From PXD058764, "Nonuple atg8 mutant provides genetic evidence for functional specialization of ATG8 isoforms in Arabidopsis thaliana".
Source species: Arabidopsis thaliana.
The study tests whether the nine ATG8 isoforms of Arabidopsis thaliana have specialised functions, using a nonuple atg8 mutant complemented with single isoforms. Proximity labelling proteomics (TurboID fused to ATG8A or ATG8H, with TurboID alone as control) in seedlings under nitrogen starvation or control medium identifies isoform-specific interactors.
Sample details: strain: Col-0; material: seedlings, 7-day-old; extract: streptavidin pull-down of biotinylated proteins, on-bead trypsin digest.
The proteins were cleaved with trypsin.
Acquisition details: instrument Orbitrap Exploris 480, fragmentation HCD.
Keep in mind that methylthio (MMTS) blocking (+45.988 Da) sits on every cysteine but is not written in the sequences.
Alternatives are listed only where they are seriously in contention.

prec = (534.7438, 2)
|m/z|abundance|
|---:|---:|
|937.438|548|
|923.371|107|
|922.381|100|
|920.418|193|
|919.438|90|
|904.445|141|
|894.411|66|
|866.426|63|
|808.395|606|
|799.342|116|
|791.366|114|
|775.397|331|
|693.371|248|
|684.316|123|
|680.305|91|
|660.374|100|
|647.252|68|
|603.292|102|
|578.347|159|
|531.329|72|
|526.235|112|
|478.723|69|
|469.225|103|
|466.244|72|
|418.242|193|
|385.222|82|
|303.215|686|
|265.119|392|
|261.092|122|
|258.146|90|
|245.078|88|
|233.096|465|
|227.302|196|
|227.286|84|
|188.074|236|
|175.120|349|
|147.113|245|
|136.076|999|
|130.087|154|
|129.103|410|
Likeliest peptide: MEDDRFQK
Confidence: 99%
Next best: -
Modified residues: none; Calculated monoisotopic mass: 1067.4706 Da; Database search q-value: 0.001; Precursor neutral mass: 1067.473 Da
Peak identities: {"129.103": "y1-18", "130.087": "y1-17", "147.113": "y1", "233.096": "a2", "258.146": "y2-17", "261.092": "b2", "469.225": "y7^2", "526.235": "parent-17^2", "578.347": "y4", "647.252": "b5", "693.371": "y5", "791.366": "y6-17", "808.395": "y6", "919.438": "y7-18", "920.418": "y7-17", "922.381": "b7", "937.438": "y7"}